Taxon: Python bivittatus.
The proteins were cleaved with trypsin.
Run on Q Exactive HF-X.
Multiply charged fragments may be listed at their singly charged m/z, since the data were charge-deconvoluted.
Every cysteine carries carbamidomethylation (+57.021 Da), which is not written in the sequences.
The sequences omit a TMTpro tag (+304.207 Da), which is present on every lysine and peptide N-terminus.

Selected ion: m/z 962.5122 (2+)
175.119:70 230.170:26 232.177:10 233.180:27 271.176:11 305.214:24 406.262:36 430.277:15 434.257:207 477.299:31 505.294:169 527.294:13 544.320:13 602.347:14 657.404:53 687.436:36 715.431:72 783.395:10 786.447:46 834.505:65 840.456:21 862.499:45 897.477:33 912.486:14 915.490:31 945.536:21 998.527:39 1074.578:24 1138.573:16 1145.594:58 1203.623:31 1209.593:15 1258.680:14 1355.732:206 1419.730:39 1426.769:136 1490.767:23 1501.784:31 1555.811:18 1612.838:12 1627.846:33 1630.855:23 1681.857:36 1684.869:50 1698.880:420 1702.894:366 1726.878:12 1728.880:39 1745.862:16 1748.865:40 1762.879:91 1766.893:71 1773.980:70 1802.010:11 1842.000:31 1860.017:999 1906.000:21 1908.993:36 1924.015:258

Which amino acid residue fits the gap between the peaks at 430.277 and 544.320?
That is a gap of 114.043, so it matches asparagine (N) (residue mass 114.043).

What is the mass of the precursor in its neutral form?
1923.010 Da, which is the difference m/z − 1.00728 multiplied by 2.

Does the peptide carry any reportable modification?
Yes, this peptide has oxidation on M6.

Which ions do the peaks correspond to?
* 175.119 = y1 +R
* 430.277 = y4 +AAL
* 544.320 = y5 +N
* 657.404 = y6 +L
* 786.447 = y7 +E
* 915.490 = y8 +E
* 1209.593 = y10 +FM(+15.99)
* 1419.730 = y12 +PI
* 1490.767 = y13 +A
* 434.257 = b1 +E
* 505.294 = b2 +A
* 602.347 = b3 +P
* 715.431 = b4 +I
* 862.499 = b5 +F
* 1138.573 = b7 +M(+15.99)E
* 271.176 = y2-NH3
* 527.294 = y5-NH3
* 897.477 = y8-H2O
* 998.527 = y9-CH4SO
* 1145.594 = y10-CH4SO
* 1258.680 = y11-CH4SO
* 1355.732 = y12-CH4SO
* 1426.769 = y13-CH4SO
* 945.536 = b6-CH4SO
* 1074.578 = b7-CH4SO
* 1203.623 = b8-CH4SO
* 1501.784 = b11-CH4SO
* 406.262 = a1
* 477.299 = a2
* 687.436 = a4
* 834.505 = a5
* 1924.015 = precursor
* 305.214 = cleaved tag

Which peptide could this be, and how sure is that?
EAPIFM(+15.99)EELNAALR, 0.99

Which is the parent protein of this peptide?
Catenin alpha-3 (CTNNA3, A0A9F2R4X3), residues 80 to 93.

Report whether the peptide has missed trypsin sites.
No.